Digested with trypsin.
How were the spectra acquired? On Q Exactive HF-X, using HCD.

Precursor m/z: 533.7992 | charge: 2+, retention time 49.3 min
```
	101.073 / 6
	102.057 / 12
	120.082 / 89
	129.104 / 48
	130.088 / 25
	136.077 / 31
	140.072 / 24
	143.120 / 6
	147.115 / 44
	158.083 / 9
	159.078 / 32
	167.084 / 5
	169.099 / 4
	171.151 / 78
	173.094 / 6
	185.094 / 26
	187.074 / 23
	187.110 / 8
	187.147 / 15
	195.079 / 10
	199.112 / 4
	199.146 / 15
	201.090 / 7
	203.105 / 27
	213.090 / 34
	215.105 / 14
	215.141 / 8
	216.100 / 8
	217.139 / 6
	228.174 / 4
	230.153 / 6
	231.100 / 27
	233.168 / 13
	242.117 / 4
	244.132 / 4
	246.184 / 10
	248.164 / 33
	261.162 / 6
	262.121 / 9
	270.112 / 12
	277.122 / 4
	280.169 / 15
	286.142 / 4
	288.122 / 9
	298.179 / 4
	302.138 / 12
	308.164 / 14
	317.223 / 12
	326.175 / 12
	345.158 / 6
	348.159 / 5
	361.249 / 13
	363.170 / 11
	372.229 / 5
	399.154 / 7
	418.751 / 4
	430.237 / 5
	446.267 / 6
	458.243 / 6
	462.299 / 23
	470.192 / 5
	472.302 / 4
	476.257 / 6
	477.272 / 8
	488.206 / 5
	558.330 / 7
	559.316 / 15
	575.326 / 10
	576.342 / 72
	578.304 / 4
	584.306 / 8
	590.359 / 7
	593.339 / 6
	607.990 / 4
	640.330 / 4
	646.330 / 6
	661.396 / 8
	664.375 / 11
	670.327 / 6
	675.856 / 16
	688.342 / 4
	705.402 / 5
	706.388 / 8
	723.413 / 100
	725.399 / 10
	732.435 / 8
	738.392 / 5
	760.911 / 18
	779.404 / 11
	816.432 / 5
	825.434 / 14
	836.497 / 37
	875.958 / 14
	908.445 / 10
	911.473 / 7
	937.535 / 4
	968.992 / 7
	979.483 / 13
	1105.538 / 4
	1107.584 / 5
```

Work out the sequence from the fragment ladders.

The precursor sits at m/z 533.7992 with charge 2+, so the neutral mass is 1065.584 Da.

With water plus a proton (19.018) as the starting point, the y ladder from the C-terminus reads:
y1 147.115: +128.097 = K
y2 248.164: +101.049 = T
y3 361.249: +113.085 = L/I
y4 462.299: +101.050 = T
y5 576.342: +114.043 = N
y6 723.413: +147.071 = F
y7 836.497: +113.084 = L/I
What is left from the last y ion to MH+: 230.09 = maybe E + T, or M + V; order not shown

What the steps support is [230.09 Da]LFNTLTK; they leave the rest open. L is written for L/I.

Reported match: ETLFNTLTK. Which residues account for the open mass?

- ET: calculated 230.090, observed 230.09
Total: 1065.571 Da calculated, 1065.584 Da from the precursor.

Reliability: 99%
Fragment matches: y1 +K 147.12 | y2 +T 248.16 | y3 +L 361.25 | y4 +T 462.30 | y5 +N 576.34 | y6 +F 723.41 | y7 +L 836.50 | y7++ 418.75 | b2 +ET 231.10 | y1-H2O 129.10 | y1-NH3 130.09 | y2-H2O 230.15 | y5-H2O 558.33 | y5-NH3 559.32 | y6-H2O 705.40 | y6-NH3 706.39 | b2-H2O 213.09 | b3-H2O 326.18 | b6-H2O 688.34 | a1 102.06 | a2 203.11 | internal TL-CO 187.15 | internal TL 215.14 | internal NT 216.10 | internal LF-CO 233.17 | internal LF 261.16 | internal FN 262.12 | internal FNT-H2O 345.16 | internal FNT 363.17 | internal NTLT 430.24 | internal TLFN 476.26 | Imm-F 120.08
Probable co-eluting peptide: VVDATEAVKDKAEDAFEAVK (4+, m/z 534.53): b2 199.15 | y2 246.18 | y3 317.22 | y4 446.27 | y5 593.34 | y6 664.38 | y7 779.40 | y8 908.45 | y9 979.48 | y10 1107.58